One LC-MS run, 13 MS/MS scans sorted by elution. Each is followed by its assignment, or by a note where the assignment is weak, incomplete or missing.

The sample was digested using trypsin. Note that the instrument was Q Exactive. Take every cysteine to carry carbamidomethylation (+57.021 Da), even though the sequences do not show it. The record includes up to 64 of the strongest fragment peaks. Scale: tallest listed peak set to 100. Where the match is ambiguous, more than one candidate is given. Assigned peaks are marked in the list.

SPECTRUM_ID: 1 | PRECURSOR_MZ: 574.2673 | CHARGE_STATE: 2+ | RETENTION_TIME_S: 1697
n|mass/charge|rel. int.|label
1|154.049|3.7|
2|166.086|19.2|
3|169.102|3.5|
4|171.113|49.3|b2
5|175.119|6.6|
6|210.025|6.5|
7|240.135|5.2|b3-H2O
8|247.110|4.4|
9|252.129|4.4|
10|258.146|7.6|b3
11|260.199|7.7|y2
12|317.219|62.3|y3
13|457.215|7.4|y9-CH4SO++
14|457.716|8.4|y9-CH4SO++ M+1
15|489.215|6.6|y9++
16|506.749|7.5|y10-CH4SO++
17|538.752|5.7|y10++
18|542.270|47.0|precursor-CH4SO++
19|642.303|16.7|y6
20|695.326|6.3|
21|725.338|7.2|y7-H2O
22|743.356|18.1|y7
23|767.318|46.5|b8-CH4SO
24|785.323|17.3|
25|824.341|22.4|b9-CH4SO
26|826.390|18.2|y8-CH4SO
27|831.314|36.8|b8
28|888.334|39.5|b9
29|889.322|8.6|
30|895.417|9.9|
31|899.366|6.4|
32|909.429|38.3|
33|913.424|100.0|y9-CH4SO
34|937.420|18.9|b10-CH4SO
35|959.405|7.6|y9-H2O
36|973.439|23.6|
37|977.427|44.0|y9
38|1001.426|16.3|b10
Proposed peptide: AVSM[Oxidation]TSTDGLK and a sodium ion in place of a proton (+21.982 Da), position not fixed by the fragments
Confidence: fairly high
Runners-up: none in contention

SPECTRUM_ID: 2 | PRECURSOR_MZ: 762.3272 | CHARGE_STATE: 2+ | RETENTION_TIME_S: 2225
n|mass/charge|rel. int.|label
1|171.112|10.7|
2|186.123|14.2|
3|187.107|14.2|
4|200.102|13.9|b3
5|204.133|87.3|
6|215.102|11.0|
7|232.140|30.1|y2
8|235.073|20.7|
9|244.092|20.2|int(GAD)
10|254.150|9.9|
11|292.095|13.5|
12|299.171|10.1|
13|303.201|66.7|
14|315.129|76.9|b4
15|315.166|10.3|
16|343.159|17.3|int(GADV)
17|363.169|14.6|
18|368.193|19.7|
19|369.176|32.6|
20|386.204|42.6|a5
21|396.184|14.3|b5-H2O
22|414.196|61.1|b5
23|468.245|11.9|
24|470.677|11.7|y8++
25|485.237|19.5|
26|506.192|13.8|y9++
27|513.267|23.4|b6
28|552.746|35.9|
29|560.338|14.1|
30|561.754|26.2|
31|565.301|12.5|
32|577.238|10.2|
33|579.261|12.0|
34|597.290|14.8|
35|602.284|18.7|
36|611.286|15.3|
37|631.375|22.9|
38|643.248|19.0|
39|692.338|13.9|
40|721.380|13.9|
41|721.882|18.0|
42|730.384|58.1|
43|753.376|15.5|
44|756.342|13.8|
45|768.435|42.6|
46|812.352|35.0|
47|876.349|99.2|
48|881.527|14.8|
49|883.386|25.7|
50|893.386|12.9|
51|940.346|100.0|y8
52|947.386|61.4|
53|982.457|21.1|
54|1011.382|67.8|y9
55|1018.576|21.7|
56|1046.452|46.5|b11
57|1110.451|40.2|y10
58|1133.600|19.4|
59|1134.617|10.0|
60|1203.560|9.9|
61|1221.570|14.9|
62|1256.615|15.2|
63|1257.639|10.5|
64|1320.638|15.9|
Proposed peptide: AGADVVAPSDM[Dioxidation]MDGR
Confidence: low
Runners-up: AGADVVAPSDMM[Dioxidation]DGR - low
The doubt is over which residue is modified.

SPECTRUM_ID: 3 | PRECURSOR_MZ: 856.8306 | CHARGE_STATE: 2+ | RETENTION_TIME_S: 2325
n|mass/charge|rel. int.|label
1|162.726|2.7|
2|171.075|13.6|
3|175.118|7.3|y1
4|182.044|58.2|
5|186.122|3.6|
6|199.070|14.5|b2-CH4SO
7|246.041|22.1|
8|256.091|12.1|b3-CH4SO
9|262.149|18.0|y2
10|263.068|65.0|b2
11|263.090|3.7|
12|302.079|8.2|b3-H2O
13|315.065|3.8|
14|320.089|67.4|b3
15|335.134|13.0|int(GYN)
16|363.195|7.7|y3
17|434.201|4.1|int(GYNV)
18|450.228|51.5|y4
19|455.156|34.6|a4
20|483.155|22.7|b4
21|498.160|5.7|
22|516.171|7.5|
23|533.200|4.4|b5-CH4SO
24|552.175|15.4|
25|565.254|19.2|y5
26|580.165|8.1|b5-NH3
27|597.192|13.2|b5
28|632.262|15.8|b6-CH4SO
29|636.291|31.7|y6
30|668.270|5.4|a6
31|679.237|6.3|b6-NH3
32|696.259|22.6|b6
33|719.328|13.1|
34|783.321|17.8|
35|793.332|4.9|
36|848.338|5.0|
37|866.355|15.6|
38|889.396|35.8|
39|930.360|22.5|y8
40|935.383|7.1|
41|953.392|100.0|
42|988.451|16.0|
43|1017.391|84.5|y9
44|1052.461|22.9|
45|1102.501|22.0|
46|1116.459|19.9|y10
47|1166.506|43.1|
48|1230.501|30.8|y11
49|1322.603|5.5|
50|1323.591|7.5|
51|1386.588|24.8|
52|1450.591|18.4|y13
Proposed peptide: DM[Oxidation]GYNVSMM[Dioxidation]ADSTSR
Confidence: low
Runners-up: DM[Oxidation]GYNVSM[Dioxidation]MADSTSR - low
The doubt is over which residue is modified.

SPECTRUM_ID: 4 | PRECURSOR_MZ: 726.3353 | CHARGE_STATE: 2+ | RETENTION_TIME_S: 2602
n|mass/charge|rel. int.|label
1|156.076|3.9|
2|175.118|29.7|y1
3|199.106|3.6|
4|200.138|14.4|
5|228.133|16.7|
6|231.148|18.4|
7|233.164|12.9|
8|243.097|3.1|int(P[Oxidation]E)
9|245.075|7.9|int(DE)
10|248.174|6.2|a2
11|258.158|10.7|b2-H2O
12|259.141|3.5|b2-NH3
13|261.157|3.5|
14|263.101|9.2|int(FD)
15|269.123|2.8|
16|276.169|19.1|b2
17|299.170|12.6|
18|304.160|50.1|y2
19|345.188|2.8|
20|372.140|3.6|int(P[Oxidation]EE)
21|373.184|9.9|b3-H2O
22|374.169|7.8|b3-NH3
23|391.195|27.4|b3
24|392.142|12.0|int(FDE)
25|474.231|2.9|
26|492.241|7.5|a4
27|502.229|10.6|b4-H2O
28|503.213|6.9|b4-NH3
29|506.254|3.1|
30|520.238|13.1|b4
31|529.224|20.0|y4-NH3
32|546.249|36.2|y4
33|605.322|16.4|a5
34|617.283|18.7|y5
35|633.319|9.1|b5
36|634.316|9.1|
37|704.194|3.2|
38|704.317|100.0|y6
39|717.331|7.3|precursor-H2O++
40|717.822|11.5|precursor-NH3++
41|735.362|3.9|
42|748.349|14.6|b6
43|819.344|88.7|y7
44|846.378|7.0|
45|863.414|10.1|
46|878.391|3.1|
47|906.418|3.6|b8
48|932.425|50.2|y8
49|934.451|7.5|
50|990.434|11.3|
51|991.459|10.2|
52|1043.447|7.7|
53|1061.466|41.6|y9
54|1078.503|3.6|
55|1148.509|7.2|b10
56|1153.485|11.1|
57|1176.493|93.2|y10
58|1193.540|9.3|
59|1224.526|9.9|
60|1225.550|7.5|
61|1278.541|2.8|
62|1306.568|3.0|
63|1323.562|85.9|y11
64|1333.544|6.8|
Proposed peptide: KFDEIDSAP[Oxidation]EER
Confidence: medium
Runners-up: none in contention

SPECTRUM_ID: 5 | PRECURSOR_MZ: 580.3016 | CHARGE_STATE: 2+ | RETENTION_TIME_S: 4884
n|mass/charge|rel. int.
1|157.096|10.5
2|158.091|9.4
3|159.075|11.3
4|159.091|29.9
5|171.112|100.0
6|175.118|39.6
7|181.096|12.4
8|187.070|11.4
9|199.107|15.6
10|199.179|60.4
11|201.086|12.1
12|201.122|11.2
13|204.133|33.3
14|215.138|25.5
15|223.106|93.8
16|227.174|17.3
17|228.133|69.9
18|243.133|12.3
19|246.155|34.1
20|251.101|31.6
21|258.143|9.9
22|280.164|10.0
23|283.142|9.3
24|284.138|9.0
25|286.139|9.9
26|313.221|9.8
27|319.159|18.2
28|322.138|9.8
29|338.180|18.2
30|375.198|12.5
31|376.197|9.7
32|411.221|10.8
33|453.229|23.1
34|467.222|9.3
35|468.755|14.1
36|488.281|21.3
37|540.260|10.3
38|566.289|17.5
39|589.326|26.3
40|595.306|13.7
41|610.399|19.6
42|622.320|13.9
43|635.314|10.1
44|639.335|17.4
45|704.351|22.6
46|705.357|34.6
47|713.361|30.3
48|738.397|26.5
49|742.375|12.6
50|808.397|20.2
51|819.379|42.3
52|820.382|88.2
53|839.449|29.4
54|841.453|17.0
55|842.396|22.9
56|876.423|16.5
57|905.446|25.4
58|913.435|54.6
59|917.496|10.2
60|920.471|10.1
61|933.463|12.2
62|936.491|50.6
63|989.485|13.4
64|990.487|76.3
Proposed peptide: no reliable match

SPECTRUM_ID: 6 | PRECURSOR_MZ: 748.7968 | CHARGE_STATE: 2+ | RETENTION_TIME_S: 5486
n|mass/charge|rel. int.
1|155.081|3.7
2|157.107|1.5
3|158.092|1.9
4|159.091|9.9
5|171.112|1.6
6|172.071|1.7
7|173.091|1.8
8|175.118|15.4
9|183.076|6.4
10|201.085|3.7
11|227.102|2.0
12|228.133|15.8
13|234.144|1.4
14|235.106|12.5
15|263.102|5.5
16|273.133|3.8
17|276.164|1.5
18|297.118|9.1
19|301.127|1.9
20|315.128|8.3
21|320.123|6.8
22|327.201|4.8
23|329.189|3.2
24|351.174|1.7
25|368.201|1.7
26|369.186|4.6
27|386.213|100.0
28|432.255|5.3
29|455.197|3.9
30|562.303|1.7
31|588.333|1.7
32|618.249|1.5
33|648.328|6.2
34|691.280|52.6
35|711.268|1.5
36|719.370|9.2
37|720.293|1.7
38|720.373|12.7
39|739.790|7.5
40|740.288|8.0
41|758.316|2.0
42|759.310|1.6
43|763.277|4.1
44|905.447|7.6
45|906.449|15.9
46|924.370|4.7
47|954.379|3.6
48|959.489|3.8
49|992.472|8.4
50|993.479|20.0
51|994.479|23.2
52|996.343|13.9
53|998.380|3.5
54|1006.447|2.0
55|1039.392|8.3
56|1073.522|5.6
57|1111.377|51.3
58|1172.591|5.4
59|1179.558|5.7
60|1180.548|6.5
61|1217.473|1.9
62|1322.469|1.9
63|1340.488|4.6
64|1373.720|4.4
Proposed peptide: no confident match

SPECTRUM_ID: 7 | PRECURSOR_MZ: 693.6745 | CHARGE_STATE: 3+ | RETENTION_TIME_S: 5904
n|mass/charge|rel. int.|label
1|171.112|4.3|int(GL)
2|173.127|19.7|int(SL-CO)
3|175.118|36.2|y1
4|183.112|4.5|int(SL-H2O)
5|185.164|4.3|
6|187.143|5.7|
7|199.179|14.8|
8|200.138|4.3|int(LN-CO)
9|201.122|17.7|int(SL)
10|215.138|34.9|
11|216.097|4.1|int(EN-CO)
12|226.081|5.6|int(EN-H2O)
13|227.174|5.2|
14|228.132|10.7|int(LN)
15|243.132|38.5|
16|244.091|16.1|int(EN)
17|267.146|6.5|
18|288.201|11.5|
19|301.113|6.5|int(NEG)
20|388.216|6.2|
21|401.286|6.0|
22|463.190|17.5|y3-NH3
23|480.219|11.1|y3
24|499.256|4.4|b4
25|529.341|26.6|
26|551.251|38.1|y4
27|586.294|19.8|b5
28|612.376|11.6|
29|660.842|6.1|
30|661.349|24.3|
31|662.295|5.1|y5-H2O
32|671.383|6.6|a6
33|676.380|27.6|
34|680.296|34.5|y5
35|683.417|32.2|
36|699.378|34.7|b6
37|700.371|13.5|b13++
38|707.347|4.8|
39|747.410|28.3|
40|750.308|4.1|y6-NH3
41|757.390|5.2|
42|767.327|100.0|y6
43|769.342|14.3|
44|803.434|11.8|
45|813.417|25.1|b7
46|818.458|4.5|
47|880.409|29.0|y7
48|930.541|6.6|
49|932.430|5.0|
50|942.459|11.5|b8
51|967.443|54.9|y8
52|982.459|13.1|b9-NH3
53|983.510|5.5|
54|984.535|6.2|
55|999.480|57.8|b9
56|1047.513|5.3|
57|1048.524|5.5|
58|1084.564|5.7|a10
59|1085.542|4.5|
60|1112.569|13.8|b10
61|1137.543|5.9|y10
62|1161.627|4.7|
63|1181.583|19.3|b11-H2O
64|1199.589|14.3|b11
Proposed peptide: RVENSLNEGLSLSEAW[Dioxidation]SR
Confidence: fairly high
Runners-up: none in contention

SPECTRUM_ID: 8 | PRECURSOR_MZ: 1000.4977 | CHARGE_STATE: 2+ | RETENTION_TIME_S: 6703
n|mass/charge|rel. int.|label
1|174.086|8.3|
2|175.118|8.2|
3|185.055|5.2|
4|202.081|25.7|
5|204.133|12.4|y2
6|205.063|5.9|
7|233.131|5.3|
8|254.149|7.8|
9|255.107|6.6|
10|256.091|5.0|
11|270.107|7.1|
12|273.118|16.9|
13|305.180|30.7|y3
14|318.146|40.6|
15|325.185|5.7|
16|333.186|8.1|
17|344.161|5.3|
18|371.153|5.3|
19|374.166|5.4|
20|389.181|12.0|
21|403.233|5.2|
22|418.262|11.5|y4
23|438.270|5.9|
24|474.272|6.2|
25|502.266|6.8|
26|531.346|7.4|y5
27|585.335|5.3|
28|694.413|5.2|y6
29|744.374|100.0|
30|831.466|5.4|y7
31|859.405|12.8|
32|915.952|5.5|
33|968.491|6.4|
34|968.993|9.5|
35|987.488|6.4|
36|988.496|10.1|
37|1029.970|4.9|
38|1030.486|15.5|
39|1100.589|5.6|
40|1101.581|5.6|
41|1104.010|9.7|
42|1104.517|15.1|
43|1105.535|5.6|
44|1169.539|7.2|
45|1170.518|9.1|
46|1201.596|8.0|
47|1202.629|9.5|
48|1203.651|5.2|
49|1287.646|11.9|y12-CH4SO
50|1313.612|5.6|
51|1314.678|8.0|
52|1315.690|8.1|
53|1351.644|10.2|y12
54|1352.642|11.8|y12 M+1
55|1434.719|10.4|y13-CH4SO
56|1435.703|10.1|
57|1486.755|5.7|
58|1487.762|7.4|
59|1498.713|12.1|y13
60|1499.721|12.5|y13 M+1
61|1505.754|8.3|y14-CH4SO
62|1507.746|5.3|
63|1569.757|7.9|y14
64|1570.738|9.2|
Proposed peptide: LAMIAFGGMM[Oxidation]QHYLLTGK isolated at M+2
Confidence: low
Runners-up: LAMIAFGGM[Oxidation]MQHYLLTGK isolated at M+2 - low
The doubt is over which residue is modified.

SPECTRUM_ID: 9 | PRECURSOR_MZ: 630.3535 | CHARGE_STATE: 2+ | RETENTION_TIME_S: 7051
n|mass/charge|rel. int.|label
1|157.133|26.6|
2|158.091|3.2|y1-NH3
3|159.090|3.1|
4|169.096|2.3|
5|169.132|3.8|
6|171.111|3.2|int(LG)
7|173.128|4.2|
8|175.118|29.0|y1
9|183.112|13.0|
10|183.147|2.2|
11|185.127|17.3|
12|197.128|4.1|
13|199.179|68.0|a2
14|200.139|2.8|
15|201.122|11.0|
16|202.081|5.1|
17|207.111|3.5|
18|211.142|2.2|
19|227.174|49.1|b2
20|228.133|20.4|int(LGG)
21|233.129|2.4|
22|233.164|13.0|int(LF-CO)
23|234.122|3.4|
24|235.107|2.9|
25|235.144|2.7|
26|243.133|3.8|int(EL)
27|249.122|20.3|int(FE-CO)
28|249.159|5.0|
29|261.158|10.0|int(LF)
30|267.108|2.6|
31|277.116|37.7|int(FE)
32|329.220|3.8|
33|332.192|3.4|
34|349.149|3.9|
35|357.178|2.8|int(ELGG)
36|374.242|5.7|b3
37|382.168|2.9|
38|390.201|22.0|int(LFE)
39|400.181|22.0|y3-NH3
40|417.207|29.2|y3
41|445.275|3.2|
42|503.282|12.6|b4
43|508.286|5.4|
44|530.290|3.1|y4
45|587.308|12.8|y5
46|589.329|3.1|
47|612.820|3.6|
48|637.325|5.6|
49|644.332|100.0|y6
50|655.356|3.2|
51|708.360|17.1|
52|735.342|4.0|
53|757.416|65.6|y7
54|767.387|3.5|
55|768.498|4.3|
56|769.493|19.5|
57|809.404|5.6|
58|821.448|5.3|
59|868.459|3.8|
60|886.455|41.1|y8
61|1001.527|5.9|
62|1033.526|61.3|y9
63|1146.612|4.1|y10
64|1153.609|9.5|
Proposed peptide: LLFELGGIP[Oxidation]ER
Confidence: medium
Runners-up: none in contention

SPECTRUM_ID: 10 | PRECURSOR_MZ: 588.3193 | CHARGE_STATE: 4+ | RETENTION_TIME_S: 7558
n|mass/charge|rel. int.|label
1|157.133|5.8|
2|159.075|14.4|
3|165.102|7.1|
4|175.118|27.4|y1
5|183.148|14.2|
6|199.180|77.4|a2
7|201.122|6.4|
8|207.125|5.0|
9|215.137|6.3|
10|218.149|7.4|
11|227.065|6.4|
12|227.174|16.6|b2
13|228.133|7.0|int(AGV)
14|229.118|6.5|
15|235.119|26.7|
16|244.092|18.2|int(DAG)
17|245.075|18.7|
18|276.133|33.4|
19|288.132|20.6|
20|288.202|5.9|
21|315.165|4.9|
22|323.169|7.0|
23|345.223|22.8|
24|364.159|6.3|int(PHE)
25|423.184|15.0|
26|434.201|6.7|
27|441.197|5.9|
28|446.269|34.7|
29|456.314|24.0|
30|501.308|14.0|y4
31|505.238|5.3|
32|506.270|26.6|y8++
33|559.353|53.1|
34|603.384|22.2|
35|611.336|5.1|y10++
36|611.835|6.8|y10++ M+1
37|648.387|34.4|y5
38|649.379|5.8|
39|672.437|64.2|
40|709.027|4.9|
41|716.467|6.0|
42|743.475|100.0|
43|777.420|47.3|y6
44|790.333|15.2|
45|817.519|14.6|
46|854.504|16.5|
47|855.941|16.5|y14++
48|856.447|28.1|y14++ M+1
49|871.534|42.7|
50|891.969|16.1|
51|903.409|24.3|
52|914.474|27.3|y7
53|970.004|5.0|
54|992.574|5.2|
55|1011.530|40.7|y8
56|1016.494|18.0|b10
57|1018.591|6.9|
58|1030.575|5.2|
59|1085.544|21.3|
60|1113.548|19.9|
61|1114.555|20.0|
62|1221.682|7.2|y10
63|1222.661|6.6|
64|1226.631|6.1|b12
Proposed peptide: LLDAGVAPQEIPLPHEFLVNR with a sodium ion in place of a proton (+21.982 Da) (unlocalised)
Confidence: fairly high
Runners-up: none in contention

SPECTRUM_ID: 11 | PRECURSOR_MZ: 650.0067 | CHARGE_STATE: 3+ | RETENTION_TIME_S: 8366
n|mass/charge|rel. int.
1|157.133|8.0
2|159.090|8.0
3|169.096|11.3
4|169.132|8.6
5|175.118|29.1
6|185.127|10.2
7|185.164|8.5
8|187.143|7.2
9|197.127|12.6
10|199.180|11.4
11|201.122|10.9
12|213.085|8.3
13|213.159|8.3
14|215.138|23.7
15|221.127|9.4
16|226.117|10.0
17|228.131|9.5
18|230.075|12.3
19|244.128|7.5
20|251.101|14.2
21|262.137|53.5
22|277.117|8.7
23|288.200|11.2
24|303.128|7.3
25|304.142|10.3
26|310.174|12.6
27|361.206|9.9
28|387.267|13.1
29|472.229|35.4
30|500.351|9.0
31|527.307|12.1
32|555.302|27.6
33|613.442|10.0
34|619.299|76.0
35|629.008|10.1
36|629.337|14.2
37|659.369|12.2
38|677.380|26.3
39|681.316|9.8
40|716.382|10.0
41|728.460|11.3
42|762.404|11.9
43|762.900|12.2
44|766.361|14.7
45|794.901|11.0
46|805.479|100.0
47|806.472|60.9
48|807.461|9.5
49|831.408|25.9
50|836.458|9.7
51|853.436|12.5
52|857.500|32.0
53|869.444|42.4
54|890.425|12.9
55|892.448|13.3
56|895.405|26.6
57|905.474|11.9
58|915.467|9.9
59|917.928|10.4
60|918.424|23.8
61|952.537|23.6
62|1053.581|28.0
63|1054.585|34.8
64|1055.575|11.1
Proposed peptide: no reliable match

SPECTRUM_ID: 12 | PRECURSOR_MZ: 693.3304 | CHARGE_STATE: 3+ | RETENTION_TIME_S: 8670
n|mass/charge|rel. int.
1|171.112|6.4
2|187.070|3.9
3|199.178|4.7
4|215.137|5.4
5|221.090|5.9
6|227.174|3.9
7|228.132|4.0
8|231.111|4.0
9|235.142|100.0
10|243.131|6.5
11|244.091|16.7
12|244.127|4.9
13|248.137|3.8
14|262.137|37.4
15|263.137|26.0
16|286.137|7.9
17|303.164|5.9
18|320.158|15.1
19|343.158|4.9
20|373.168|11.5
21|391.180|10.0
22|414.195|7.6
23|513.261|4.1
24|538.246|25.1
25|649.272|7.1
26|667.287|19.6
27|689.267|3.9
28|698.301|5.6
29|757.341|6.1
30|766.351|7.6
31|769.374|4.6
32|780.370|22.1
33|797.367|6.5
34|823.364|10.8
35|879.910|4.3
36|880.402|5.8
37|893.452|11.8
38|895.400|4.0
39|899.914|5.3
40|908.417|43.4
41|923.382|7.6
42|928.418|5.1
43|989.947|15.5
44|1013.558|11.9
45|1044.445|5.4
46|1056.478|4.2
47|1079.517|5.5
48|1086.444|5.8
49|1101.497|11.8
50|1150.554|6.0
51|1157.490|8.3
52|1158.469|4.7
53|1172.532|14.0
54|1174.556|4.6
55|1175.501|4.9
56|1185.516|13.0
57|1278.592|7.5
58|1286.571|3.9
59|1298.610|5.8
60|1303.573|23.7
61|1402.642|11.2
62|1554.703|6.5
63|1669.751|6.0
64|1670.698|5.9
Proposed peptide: unidentified

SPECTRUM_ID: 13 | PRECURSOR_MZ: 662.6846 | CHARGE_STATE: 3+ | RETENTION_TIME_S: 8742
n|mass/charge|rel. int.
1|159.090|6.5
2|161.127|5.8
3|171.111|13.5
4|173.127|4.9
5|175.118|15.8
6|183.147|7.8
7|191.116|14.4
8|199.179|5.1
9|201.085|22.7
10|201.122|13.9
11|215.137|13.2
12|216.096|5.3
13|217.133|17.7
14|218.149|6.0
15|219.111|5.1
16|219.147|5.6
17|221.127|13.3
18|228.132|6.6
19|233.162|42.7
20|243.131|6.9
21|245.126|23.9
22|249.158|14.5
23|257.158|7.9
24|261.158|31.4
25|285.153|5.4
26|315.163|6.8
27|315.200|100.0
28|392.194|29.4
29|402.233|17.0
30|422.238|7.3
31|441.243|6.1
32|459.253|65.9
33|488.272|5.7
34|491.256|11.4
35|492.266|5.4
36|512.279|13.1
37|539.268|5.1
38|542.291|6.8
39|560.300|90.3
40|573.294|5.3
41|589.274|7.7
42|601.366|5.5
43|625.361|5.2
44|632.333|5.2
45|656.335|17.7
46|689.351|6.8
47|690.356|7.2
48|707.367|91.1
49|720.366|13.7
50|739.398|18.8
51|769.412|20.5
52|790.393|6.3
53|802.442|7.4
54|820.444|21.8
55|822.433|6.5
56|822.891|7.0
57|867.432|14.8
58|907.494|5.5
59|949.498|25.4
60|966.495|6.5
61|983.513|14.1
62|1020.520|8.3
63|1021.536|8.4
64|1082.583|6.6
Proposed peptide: no reliable match